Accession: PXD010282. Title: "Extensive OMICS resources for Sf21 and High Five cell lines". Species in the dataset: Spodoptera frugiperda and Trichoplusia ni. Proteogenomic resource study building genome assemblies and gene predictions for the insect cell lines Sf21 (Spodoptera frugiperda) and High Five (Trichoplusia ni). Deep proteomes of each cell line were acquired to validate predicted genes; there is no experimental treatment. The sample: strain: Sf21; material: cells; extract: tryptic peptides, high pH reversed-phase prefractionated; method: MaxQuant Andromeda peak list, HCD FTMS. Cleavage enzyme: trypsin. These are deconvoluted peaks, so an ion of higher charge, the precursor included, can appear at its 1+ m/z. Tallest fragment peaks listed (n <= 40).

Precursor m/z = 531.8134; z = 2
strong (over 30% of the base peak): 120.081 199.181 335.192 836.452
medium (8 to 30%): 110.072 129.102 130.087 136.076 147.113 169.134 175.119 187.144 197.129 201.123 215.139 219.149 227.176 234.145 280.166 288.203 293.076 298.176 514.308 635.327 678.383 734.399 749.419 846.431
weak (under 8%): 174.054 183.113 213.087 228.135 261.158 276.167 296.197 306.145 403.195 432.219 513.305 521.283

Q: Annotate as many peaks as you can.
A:
  120.081 imm F
  129.102 y1-H2O
  130.087 y1-NH3
  147.113 y1
  169.134 internal PV-CO
  183.113 internal LS-H2O
  197.129 internal PV
  199.181 a2
  201.123 internal LS
  227.176 b2
  234.145 y2
  280.166 internal PVT-H2O
  296.197 b3-H2O
  298.176 internal PVT
  306.145 internal SAF
  335.192 y3
  403.195 internal SAFP
  513.305 y5-H2O
  678.383 y6
  749.419 y7
  836.452 y8

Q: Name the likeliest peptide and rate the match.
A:
- LLSAFPVTSK (near certain, 99%)

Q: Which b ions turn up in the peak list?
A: b2.

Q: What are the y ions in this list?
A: y1, y2, y3, y6, y7 and y8.